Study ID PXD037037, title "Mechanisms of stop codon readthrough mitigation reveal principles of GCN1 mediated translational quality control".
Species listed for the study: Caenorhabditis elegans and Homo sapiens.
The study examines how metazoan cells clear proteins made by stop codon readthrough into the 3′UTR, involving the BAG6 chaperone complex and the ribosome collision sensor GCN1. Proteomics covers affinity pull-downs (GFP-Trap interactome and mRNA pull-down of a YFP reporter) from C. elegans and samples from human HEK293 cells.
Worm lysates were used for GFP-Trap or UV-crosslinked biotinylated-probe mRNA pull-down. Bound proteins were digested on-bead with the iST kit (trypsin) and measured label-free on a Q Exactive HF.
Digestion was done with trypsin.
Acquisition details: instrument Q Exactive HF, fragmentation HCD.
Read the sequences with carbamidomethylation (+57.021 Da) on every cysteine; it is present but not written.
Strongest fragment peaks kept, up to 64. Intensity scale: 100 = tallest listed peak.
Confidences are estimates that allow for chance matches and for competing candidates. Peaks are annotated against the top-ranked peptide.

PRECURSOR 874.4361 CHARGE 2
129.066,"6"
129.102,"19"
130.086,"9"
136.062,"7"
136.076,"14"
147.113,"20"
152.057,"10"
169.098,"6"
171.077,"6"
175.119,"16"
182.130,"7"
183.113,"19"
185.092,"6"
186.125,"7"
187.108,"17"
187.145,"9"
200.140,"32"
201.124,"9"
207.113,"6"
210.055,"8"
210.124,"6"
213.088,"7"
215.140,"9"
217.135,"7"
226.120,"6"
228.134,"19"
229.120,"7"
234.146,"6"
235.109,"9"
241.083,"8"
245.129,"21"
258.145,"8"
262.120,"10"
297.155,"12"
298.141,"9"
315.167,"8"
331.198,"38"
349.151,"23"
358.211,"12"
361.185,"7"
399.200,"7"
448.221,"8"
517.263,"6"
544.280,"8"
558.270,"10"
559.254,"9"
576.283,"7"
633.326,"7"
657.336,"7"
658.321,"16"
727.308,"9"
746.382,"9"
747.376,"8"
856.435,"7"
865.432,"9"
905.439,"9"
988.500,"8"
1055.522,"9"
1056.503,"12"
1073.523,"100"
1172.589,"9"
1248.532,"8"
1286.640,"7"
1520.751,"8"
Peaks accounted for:
129.066: int(AG)
129.102: y_1-H2O
130.086: y_1-NH3
147.113: y_1
169.098: int(PA)
183.113: int(SL-H2O)
187.108: int(VS)
200.140: a_2
201.124: int(SL)
207.113: int(SF-CO)
210.124: b_2-H2O
226.120: int(PAG)
228.134: b_2
235.109: int(SF)
262.120: int(FN)
297.155: b_3-H2O
298.141: b_3-NH3
315.167: b_3
349.151: int(SFN)
448.221: int(VSFN)
558.270: b_5-H2O
559.254: b_5-NH3
576.283: b_5
633.326: y_6
657.336: b_6-H2O
658.321: b_6-NH3
747.376: y_7
865.432: p-H2O^2+
905.439: y_9
1055.522: y_11-H2O
1056.503: y_11-NH3
1073.523: y_11
1172.589: y_12
1286.640: y_13
1520.751: y_15
Proposed peptides: {"QVSFNVPAGTNNGDSLK": "secure, 99%"}
Mods: none; Chemical formula: C74H118N22O27; Calculated monoisotopic mass: 1746.8537 Da; Mass error: +2.3 ppm; Matched intensity: 63%; Bond coverage: 9 of 16; Protein: DnaJ homolog dnj-10 (dnj-10, Q8TA83); Order not shown by the fragments: Q1-V2, P7-A8, G9-T10, N12-L16